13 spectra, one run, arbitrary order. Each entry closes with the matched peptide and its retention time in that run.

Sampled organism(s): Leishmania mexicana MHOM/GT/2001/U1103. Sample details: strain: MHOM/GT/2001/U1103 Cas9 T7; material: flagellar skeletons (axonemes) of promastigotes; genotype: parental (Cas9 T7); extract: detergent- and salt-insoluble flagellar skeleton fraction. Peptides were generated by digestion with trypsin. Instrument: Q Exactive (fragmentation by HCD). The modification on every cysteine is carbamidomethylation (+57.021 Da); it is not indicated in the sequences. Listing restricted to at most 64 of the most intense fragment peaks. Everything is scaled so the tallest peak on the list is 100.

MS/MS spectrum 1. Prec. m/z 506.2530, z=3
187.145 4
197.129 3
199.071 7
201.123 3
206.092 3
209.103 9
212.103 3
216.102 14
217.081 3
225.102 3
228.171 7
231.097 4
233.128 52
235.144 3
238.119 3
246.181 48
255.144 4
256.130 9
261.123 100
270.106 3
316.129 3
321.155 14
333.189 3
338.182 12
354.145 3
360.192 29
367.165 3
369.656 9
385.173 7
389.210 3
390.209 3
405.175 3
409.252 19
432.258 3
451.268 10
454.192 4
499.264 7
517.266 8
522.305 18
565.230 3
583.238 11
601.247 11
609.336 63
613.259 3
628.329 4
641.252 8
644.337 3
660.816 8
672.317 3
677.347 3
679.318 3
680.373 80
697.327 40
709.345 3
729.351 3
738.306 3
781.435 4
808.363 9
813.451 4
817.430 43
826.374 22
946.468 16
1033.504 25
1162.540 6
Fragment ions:
  338.182 y2
  451.268 y3
  522.305 y4
  609.336 y5
  680.373 y6
  817.430 y7
  946.468 y8
  1033.504 y9
  517.266 y9(2+)
  1162.540 y10
  660.816 y12(2+)
  709.345 y13(2+)
  197.129 b2
  321.155 y2-NH3
  238.119 internal PGT-H2O
  256.130 internal PGT
  385.173 internal PGTE
  601.247 internal PGTESE
Best candidate: VPGTESEHASAIYR (near certain)
Recorded at 23.3 min

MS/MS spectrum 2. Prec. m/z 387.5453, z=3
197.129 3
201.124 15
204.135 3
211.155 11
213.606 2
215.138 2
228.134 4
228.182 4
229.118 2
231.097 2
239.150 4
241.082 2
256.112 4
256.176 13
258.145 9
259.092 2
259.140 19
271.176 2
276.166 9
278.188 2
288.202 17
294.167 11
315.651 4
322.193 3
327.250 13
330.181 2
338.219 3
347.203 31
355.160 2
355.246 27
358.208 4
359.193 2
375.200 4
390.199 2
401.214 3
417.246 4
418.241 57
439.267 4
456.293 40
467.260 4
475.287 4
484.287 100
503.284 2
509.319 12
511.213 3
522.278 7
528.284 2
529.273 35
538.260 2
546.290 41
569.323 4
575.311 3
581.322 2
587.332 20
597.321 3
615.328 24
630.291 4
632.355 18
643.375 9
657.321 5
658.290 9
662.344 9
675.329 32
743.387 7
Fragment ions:
  276.166 y2
  347.203 y3
  418.241 y4
  256.176 b2
  355.246 b3
  484.287 b4
  615.328 b5
  743.387 b6
  259.140 y2-NH3
  401.214 y4-NH3
  528.284 y5-H2O
  529.273 y5-NH3
  239.150 b2-NH3
  338.219 b3-NH3
  467.260 b4-NH3
  597.321 b5-H2O
  228.182 a2
  327.250 a3
  456.293 a4
  587.332 a5
  201.124 internal VE-CO
  229.118 internal VE
Best candidate: RVVEMQAATR (near certain)
Recorded at 18.9 min

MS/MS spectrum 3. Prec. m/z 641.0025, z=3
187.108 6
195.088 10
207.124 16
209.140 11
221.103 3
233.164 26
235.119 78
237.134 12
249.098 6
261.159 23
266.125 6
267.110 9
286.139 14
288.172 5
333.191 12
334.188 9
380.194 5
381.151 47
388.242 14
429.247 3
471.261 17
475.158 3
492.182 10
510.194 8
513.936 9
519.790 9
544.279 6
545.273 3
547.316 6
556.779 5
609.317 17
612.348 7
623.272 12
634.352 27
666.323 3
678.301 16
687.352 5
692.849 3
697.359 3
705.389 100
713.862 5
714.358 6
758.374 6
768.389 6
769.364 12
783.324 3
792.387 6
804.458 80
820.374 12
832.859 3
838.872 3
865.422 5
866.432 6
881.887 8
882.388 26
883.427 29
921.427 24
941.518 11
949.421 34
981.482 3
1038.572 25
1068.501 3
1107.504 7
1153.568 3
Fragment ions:
  547.316 y5
  634.352 y6
  705.389 y7
  804.458 y8
  941.518 y9
  471.261 y9(2+)
  1038.572 y10
  519.790 y10(2+)
  261.159 b2
  697.359 b6
  768.389 b7
  883.427 b8
  429.247 y4-NH3
  865.422 b8-H2O
  233.164 a2
  195.088 internal HG
  207.124 internal PH-CO
  209.140 internal HV-CO
  235.119 internal PH
  237.134 internal HV
  249.098 internal EH-H2O
  266.125 internal HGA
  267.110 internal EH
  334.188 internal PHV
  380.194 internal LEH
  381.151 internal HGAD
Best candidate: FLLEHGADPHVASTTGLR (near certain)
Recorded at 40.6 min

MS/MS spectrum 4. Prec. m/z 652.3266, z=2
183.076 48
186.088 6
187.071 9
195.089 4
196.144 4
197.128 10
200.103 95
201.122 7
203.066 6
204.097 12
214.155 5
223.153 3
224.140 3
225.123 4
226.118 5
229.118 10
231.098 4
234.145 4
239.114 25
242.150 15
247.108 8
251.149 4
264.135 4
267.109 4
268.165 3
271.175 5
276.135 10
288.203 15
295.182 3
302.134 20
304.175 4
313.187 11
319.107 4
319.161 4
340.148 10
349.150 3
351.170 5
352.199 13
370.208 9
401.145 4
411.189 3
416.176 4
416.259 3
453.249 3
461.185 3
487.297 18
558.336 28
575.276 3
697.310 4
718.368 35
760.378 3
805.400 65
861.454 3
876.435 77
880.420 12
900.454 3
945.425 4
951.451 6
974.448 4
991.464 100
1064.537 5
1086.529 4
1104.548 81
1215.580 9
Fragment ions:
  288.203 y2
  416.259 y3
  487.297 y4
  558.336 y5
  718.368 y6
  805.400 y7
  876.435 y8
  991.464 y9
  1104.548 y10
  200.103 b2
  313.187 b3
  271.175 y2-NH3
  351.170 y6-NH3(2+)
  1086.529 y10-H2O
  1215.580 y11-NH3
  183.076 b2-NH3
  411.189 b4-NH3
  187.071 internal DA
  201.122 internal LD-CO
  214.155 internal QL-CO
  229.118 internal LD
  242.150 internal QL
  319.107 internal ASC
Best candidate: AQLDASCAAQLR (near certain)
Recorded at 32.1 min

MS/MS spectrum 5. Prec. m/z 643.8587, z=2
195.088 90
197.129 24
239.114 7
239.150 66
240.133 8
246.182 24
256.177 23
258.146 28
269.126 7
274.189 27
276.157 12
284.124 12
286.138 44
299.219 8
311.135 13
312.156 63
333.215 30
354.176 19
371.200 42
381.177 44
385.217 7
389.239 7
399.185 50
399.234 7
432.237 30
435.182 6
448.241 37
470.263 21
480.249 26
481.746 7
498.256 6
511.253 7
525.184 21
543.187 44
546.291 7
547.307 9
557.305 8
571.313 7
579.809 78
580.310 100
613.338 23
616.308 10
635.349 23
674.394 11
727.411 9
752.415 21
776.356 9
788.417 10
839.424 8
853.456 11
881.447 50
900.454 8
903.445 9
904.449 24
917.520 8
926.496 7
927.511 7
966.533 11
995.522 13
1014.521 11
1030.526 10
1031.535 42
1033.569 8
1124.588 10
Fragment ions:
  276.157 y2
  389.239 y3
  674.394 y5
  1031.535 y8
  256.177 b2
  371.200 b3
  613.338 b5
  385.217 b6(2+)
  258.146 y2-H2O
  1014.521 y8-NH3
  239.150 b2-NH3
  354.176 b3-NH3
  752.415 b6-NH3
  881.447 b7-NH3
  635.349 precursor-NH3(2+)
  399.234 internal LER
Best candidate: VRDLERELEK (near certain)
Recorded at 23.4 min

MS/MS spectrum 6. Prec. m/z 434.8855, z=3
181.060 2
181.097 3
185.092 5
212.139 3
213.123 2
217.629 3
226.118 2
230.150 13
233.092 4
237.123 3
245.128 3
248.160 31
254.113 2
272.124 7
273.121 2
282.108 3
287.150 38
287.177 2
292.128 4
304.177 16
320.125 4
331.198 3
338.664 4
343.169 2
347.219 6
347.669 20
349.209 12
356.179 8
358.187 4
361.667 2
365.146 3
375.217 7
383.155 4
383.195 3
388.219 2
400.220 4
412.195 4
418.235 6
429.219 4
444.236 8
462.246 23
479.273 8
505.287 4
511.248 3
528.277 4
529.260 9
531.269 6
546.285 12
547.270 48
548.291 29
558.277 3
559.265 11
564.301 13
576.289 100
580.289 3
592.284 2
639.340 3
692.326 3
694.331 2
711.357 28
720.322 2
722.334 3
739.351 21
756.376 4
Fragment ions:
  248.160 y2
  349.209 y3
  564.301 y5
  304.177 b2
  375.217 b3
  462.246 b4
  576.289 b5
  739.351 b6
  230.150 y2-H2O
  331.198 y3-H2O
  546.285 y5-H2O
  547.270 y5-NH3
  287.150 b2-NH3
  358.187 b3-NH3
  444.236 b4-H2O
  558.277 b5-H2O
  559.265 b5-NH3
  361.667 b6-NH3(2+)
  347.219 a3
  548.291 a5
  711.357 a6
  273.121 internal ASN
  292.128 internal YQ
  365.146 internal SNY
  429.219 internal RASN
Best candidate: FRASNYQSTTK (near certain)
Recorded at 17.1 min

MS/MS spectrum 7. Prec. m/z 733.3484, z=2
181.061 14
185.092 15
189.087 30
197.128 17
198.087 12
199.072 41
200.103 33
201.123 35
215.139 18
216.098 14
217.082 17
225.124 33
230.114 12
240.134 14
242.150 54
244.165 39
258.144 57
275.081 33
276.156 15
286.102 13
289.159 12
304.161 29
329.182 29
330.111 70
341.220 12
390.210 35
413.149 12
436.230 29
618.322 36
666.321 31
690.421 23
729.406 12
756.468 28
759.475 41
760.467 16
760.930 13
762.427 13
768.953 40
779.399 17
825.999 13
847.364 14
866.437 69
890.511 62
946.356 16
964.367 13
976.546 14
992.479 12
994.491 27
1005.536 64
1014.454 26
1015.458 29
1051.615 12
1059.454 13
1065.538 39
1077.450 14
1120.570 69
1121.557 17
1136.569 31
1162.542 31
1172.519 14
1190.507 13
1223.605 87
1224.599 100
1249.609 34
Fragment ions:
  276.156 y2
  759.475 y6
  890.511 y7
  1005.536 y8
  1120.570 y9
  1249.609 y10
  217.082 b2
  964.367 b8
  1077.450 b9
  258.144 y2-H2O
  199.072 b2-H2O
  946.356 b8-H2O
  1172.519 b10-H2O
  189.087 a2
Best candidate: ESEDDMTRLLEK (near certain)
Recorded at 42.7 min

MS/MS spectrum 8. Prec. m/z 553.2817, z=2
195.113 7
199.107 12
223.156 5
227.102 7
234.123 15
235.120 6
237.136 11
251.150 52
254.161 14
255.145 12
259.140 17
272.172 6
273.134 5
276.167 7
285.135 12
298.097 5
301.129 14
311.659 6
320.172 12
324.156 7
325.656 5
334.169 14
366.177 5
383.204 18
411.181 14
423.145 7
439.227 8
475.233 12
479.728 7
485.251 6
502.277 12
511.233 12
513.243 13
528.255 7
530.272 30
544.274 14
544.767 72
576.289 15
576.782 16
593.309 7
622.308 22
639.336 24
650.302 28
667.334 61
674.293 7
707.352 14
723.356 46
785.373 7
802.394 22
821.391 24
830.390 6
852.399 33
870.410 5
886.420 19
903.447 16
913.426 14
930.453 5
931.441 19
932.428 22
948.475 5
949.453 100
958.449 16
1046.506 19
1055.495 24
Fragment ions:
  276.167 y2
  439.227 y3
  576.289 y4
  723.356 y5
  852.399 y6
  949.453 y7
  475.233 y7(2+)
  254.161 b2
  383.204 b3
  530.272 b4
  667.334 b5
  334.169 b5(2+)
  830.390 b6
  931.441 b7
  259.140 y2-NH3
  932.428 y7-NH3
  237.136 b2-NH3
  366.177 b3-NH3
  513.243 b4-NH3
  650.302 b5-NH3
  325.656 b5-NH3(2+)
  913.426 b7-H2O
  502.277 a4
  639.336 a5
  802.394 a6
  903.447 a7
  544.274 precursor-H2O(2+)
  544.767 precursor-NH3(2+)
  199.107 internal PE-CO
  227.102 internal PE
  273.134 internal HY-CO
  285.135 internal FH
  301.129 internal HY
  511.233 internal PEFH
  674.293 internal PEFHY
Best candidate: RPEFHYTR (near certain)
Further peaks fit a co-eluting peptide: LHCPPPHNNFSSPR, 3+, precursor 553.93. Ions: b2 251.150, y2 272.172, b3 411.181, y7 821.391, y8 958.449, y9 1055.495
Recorded at 19.5 min

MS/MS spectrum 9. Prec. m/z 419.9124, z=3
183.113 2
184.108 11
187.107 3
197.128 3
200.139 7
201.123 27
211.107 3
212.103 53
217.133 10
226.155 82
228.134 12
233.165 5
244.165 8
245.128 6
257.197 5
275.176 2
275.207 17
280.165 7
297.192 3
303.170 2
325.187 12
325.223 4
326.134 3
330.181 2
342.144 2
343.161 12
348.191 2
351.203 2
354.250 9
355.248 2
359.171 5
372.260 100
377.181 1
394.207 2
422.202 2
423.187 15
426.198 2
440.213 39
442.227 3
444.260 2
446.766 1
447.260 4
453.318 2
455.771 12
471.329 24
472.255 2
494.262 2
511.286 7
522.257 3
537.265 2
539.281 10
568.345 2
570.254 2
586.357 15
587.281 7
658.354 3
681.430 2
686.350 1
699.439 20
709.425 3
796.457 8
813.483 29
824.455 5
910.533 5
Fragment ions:
  275.207 y2
  372.260 y3
  471.329 y4
  586.357 y5
  699.439 y6
  813.483 y7
  910.533 y8
  455.771 y8(2+)
  201.123 b2
  348.191 b3
  257.197 y2-H2O
  354.250 y3-H2O
  453.318 y4-H2O
  568.345 y5-H2O
  681.430 y6-H2O
  796.457 y7-NH3
  446.766 y8-H2O(2+)
  447.260 y8-NH3(2+)
  183.113 b2-H2O
  330.181 b3-H2O
  184.108 internal PN-CO
  197.128 internal VP
  200.139 internal NL-CO
  212.103 internal PN
  217.133 internal FP-CO
  226.155 internal PK
  228.134 internal NL
  245.128 internal FP
  325.187 internal PNL
  325.223 internal VPK
  343.161 internal NLD
  359.171 internal FPN
  440.213 internal PNLD
  442.227 internal NLDV
  472.255 internal LFPN
  539.281 internal PNLDV
Best candidate: SLFPNLDVPKK (near certain)
Recorded at 50.7 min

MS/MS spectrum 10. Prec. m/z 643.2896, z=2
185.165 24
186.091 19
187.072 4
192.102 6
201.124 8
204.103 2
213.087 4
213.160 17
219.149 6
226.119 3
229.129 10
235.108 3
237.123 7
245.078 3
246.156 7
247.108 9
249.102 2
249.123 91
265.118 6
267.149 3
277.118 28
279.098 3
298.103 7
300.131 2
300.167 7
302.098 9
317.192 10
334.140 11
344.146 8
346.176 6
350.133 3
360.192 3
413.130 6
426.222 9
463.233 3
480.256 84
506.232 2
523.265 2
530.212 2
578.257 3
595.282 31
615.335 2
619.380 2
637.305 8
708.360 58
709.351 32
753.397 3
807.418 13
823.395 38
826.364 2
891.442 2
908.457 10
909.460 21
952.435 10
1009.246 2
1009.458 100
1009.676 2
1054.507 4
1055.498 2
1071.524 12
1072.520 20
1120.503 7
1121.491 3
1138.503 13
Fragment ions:
  246.156 y2
  317.192 y3
  480.256 y4
  595.282 y5
  708.360 y6
  823.395 y7
  952.435 y8
  1009.458 y9
  1138.503 y10
  277.118 b2
  334.140 b3
  229.129 y2-NH3
  300.167 y3-NH3
  463.233 y4-NH3
  578.257 y5-NH3
  346.176 y6-NH3(2+)
  249.123 a2
  187.072 internal EG
  235.108 internal YA
  245.078 internal ED
  279.098 internal DY
  302.098 internal GED
  344.146 internal DLD
  350.133 internal DYA
Best candidate: FEGEDLDYAAR (near certain)
Further peaks fit a co-eluting peptide: VLYTVANNYAR, 2+, precursor 642.34. Ions: b2 213.160, y4 523.265, y5 637.305, y8 908.457, y9 1071.524
Recorded at 37.9 min

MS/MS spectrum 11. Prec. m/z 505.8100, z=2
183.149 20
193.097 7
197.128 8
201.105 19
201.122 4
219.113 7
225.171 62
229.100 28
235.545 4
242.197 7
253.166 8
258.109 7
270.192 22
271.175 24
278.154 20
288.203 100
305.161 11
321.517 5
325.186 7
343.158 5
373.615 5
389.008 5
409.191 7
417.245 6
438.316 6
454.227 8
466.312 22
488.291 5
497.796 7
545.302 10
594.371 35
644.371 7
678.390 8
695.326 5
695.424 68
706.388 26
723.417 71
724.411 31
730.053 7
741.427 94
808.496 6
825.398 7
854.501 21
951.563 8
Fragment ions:
  288.203 y2
  417.245 y3
  545.302 y4
  644.371 y5
  741.427 y6
  854.501 y7
  270.192 b2
  466.312 b4
  594.371 b5
  723.417 b6
  271.175 y2-NH3
  253.166 b2-NH3
  706.388 b6-NH3
  242.197 a2
  438.316 a4
  197.128 internal PV
  258.109 internal QE
  325.186 internal PVQ
  454.227 internal PVQE
Best candidate: RLPVQEIR (near certain)
Recorded at 27.9 min

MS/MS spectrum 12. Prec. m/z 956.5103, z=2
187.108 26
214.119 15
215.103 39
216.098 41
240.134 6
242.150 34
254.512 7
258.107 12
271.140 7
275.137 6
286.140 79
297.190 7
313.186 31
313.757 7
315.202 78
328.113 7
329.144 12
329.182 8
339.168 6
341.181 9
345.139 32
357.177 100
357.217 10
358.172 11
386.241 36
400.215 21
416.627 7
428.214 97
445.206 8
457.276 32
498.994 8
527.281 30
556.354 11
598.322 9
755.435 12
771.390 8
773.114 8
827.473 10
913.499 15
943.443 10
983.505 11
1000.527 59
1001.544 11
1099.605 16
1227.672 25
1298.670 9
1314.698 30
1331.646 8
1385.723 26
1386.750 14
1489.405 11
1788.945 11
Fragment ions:
  315.202 y3
  386.241 y4
  457.276 y5
  556.354 y6
  755.435 y8
  913.499 y10
  1000.527 y11
  1099.605 y12
  1227.672 y14
  1314.698 y15
  1385.723 y16
  215.103 b2
  286.140 b3
  357.177 b4
  428.214 b5
  527.281 b6
  598.322 b7
  297.190 y3-H2O
  983.505 y11-NH3
  339.168 b4-H2O
  187.108 a2
  329.182 a4
  214.119 internal AAA
  216.098 internal ASG
  240.134 internal AAP
  242.150 internal VAA
  271.140 internal AAQ
  313.186 internal VAAA
  358.172 internal SAAQ
Best candidate: DVAAAVASGAVSSAAQVAAPAK (near certain)
Recorded at 52.9 min

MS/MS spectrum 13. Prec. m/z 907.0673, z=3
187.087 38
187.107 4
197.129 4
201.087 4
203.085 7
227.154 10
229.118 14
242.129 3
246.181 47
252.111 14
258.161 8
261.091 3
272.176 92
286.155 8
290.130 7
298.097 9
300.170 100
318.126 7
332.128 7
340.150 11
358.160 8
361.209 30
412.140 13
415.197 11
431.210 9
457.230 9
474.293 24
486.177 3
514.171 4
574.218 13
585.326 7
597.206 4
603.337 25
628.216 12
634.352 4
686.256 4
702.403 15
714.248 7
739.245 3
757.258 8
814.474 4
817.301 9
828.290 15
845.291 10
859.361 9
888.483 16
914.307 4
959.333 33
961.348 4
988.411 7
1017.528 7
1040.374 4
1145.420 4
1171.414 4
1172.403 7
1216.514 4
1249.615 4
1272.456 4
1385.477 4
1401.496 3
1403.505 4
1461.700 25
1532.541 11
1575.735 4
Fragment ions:
  246.181 y2
  361.209 y3
  474.293 y4
  603.337 y5
  702.403 y6
  888.483 y7
  1017.528 y8
  1249.615 y10
  1461.700 y12
  1575.735 y13
  300.170 b2
  431.210 b3
  585.326 y5-H2O
  272.176 a2
  201.087 internal AE
  203.085 internal MA
  229.118 internal VE
  252.111 internal HN
  258.161 internal WV-CO
  261.091 internal ME
  286.155 internal WV
  290.130 internal WM-CO
  298.097 internal CH
  318.126 internal WM
  332.128 internal MAE
  340.150 internal EID-H2O
  358.160 internal EID
  412.140 internal CHN
  415.197 internal EWV
  457.230 internal VEID
  514.171 internal SECH
  574.218 internal PDTME
Best candidate: LWMAESECHNPDTMEWVEIDVK (near certain)
Recorded at 65.9 min